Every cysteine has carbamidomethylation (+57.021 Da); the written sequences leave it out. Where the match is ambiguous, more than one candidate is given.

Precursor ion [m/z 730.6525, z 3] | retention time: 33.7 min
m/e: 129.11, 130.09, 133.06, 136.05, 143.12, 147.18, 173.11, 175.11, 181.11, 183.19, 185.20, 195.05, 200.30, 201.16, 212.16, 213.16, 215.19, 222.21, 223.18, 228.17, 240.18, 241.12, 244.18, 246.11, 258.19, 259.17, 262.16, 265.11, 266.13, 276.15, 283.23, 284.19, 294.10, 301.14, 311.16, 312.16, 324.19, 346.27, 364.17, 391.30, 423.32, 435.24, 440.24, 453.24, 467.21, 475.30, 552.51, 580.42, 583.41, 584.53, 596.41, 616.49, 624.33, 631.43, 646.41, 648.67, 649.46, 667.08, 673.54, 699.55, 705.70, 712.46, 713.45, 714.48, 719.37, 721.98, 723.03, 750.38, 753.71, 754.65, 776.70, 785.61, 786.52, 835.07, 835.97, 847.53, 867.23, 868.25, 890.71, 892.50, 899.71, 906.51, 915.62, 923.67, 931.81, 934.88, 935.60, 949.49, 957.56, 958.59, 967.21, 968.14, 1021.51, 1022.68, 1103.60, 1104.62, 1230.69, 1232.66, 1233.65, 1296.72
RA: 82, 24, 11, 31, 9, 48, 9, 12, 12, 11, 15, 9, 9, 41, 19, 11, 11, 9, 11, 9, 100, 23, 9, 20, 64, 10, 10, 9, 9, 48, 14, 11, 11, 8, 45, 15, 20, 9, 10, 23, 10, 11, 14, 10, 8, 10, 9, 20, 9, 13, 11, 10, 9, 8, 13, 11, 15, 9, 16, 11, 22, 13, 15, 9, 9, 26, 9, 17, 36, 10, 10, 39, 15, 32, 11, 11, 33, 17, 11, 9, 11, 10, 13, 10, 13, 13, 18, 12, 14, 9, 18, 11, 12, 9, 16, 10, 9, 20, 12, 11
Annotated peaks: 147.18 -> y1, 276.15 -> y2, 391.30 -> y3, 750.38 -> y6, 906.51 -> y7, 584.53 -> y9++, 1296.72 -> y10, 705.70 -> y11++, 785.61 -> y12++, 867.23 -> y13++, 931.81 -> y14++, 967.21 -> y15++, 258.19 -> b2, 129.11 -> y1-H2O, 240.18 -> b2-H2O, 440.24 -> b4-H2O, 301.14 -> a3, 311.16 -> b3-H2O or b5++, 136.05 -> Y immonium
Candidate sequences: {"EQAEYCIENM[Oxidation]RPYVDEK": "almost certain"}
Mods: oxidation on M10
Elemental formula: C92H140N24O34S2
Explained intensity: 38%
Bonds covered: 12 of 16
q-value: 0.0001
Species: Exaiptasia diaphana
Precursor neutral mass: 2188.936 Da

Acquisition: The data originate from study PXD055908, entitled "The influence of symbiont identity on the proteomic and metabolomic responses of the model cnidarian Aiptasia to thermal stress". Sample: Exaiptasia diaphana. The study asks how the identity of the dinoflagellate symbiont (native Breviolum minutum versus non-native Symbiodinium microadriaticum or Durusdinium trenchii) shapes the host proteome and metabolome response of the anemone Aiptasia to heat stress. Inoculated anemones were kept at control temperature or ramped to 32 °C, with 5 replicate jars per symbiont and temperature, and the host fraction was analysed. Conditions of this sample: material: host tissue fraction (symbionts removed). Proteins were cut into peptides with trypsin. Precursors were fragmented using HCD; instrument: Orbitrap Fusion Lumos. Low-resolution MS/MS; allow 0.5 m/z on fragment masses.